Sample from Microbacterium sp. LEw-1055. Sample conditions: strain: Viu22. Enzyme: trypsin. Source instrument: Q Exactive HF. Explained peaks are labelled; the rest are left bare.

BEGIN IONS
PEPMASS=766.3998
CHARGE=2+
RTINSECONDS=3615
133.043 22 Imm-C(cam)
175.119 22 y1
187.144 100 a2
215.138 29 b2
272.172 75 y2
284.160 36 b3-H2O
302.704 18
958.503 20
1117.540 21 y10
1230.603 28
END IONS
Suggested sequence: TLSIC(cam)NTQGATIPR
Reliability: very likely, 90%
Mods: carbamidomethylation on C5
Precursor error: +1.7 ppm
Share of listed intensity explained: 82%
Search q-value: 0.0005
Observed mass: 1530.785 Da
Order taken from the database: T1-L2, S3-I4, C5-I12